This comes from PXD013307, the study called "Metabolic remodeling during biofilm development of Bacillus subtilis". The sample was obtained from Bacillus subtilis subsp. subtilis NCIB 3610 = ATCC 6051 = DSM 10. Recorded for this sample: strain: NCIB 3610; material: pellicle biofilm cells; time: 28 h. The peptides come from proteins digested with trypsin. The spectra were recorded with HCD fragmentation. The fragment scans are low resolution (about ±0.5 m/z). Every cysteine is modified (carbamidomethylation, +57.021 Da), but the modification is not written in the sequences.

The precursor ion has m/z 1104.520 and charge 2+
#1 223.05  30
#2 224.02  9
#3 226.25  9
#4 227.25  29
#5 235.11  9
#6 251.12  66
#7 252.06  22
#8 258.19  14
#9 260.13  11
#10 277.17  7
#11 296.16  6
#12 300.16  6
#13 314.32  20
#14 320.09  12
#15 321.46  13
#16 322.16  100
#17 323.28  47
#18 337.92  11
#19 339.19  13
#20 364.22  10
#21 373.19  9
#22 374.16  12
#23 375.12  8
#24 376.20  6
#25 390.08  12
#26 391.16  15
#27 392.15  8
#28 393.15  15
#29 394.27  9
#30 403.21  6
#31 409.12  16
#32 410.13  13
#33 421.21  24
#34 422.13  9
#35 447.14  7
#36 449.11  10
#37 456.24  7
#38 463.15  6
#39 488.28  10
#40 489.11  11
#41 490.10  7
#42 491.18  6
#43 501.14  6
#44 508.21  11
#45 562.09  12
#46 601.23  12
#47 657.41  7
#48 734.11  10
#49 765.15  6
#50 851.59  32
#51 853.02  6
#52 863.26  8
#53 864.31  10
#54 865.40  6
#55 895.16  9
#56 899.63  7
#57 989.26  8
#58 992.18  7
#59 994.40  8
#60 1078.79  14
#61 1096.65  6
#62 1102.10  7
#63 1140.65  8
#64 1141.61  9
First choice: SYAVSPEYGDFEMMLDILK
Match confidence: 99%
Mods: none | Chemical formula: C100H150N20O32S2 | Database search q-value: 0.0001 | From protein: Protein DltD (dltD, P39578) | Position in protein: 285-303 | Taxon: Bacillus subtilis
Fragment annotation: 322.16: b3+ | 251.12: b2+ | 223.05: a2+ | 421.21: b4+ | 393.15: a4+ | 260.13: y2+ | 508.21: b5+ | 488.28: y4+ | 422.13: b4+ isotope | 373.19: y3+ | 403.21: b4-H2O+